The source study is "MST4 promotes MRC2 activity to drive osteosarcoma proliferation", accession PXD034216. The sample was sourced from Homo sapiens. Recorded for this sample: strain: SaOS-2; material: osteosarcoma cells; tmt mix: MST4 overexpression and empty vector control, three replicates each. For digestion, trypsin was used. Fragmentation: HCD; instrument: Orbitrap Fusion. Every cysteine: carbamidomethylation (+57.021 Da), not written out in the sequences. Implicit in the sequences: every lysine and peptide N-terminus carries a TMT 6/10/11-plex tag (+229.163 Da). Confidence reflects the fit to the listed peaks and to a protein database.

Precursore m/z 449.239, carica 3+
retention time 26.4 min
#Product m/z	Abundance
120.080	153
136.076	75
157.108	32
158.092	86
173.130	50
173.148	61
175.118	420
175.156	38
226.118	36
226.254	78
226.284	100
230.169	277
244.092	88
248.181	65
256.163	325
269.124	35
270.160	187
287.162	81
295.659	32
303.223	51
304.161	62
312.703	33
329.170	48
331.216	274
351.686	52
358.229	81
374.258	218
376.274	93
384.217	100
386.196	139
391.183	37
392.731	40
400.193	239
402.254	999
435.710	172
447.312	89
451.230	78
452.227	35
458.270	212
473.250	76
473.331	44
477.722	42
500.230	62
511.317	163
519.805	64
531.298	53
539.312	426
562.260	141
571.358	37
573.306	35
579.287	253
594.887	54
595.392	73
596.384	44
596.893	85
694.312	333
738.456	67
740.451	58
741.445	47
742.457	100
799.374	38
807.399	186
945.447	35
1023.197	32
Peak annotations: y1 = 175.118, y2 = 304.161, y3 = 451.230, y3 2+ = 226.118, y4 = 579.287, y5 = 694.312, y6 = 807.399, b1 = 331.216, b2 = 402.254, b3 = 539.312, b3 2+ = 270.160, b5 2+ = 384.217, y1-H2O = 157.108, y1-NH3 = 158.092, y4-NH3 = 562.260, a1 = 303.223, a2 = 374.258, a3 = 511.317, DQ internal = 244.092, immonium F = 120.080, cleaved tag = 230.169
Ranking:
* TAHLDQFER [very high, 99%]
Mods: only the fixed ones
Calculated mass: 1344.6989 Da
Explained intensity: 58%
Bonds covered: 8 of 8
From protein: cAMP-dependent protein kinase catalytic subunit alpha (PRKACA, P17612)
Protein's organism: Homo sapiens